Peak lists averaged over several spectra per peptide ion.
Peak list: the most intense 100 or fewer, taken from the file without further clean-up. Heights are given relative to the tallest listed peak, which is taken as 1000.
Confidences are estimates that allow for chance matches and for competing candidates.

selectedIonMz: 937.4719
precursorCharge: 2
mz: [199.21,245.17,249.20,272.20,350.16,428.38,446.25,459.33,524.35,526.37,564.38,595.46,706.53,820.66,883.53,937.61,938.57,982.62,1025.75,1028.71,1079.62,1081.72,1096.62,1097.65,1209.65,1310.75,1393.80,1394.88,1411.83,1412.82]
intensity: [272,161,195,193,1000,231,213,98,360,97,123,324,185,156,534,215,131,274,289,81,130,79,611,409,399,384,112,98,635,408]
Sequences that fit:
1. DAYITTLNVC(+57.02)QAYTLK (0.99)
Chemical formula: C83H132N20O27S; Cleavages seen: 9 of 15; Protein's organism: Zea mays; Residues the ladder does not order: D1-Y3, C10-Q11, Y13-K16
Annotation: 350.16 b3+, 446.25 b4-NH3+, 524.35 y4+, 564.38 b5+, 595.46 y5+, 706.53 y12++ or y6-NH3+, 883.53 y7+, 982.62 y8+, 1079.62 y9-NH3+, 1096.62 y9+, 1097.65 y9+ 13C, 1209.65 y10+, 1310.75 y11+, 1393.80 y12-H2O+, 1394.88 y12-H2O+ 13C, 1411.83 y12+, 1412.82 y12+ 13C

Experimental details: The biological source of the sample is Zea mays. Method used for fragmentation: HCD. Fragment m/z values are accurate only to about 0.5.